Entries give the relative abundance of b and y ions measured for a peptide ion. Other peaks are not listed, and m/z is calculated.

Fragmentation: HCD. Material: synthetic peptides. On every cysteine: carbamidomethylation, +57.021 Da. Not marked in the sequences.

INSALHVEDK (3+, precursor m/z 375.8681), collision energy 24
147.113	20	y1
228.134	12	b2
262.140	39	y2
314.158	17	y5(2+)
315.166	1	b3
370.701	24	y6(2+)
386.203	4	b4
391.182	13	y3
406.219	21	y7(2+)
449.735	94	y8(2+)
490.251	31	y4
506.757	100	y9(2+)
627.310	54	y5
740.394	36	y6
811.431	27	y7
898.463	8	y8

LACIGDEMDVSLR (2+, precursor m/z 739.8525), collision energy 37
175.119	19	y1
185.128	12	b2
288.203	3	y2
345.159	38	b3
375.235	11	y3
474.303	41	y4
589.330	10	y5
720.371	16	y6
849.413	32	y7
964.440	15	y8
1021.462	100	y9
1134.546	32	y10
1294.577	8	y11
1365.614	3	y12

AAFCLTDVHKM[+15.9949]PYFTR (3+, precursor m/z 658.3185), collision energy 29
143.081	15	b2
175.119	6	y1
276.167	2	y2
290.150	11	b3
423.235	3	y3
450.181	5	b4
479.744	6	y7(2+)
548.274	17	y8(2+)
563.265	3	b5
586.298	2	y4
597.808	25	y9(2+)
655.322	14	y10(2+)
683.351	32	y5
705.845	66	y11(2+)
762.387	100	y12(2+)
830.387	16	y6
842.403	89	y13(2+)
915.937	34	y14(2+)
951.456	4	y15(2+)
958.482	12	y7
1095.540	8	y8
1194.609	1	y9
1309.636	1	y10

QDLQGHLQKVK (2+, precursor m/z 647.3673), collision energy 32
147.113	83	y1
244.093	74	b2
246.181	66	y2
357.177	50	b3
374.276	41	y3
376.742	3	y6(2+)
405.253	7	y7(2+)
469.283	12	y8(2+)
485.235	5	b4
502.335	33	y4
524.780	5	b9(2+)
525.825	64	y9(2+)
574.315	21	b10(2+)
583.338	22	y10(2+)
615.419	38	y5
679.316	14	b6
752.478	28	y6
792.400	22	b7
809.499	100	y7
937.558	31	y8
1048.553	7	b9
1050.642	28	y9
1147.622	5	b10
1165.669	10	y10

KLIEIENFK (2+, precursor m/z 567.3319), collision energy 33
147.113	23	y1
242.186	13	b2
294.181	17	y2
355.270	12	b3
408.224	29	y3
484.313	6	b4
537.267	22	y4
597.397	4	b5
650.351	30	y5
726.440	6	b6
779.393	52	y6
840.483	7	b7
892.477	100	y7
987.551	7	b8
1005.562	48	y8

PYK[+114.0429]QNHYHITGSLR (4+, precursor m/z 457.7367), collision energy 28
175.119	10	y1
261.123	4	b2
267.156	7	y5(2+)
288.203	3	y2
323.698	5	y6(2+)
361.861	3	y9(3+)
375.235	6	y3
392.227	6	y7(2+)
394.853	7	b8(3+)
399.876	2	y10(3+)
432.257	70	y4
432.548	5	b9(3+)
441.714	4	b6(2+)
466.230	17	b10(3+)
473.759	8	y8(2+)
485.237	5	b11(3+)
503.261	3	b3
523.274	16	y12(3+)
533.304	100	y5
542.288	10	y9(2+)
577.629	32	y13(3+)
591.776	91	b8(2+)
599.310	6	y10(2+)
646.388	13	y6
648.318	8	b9(2+)
663.339	3	y11(2+)
783.447	4	y7
1045.485	5	b7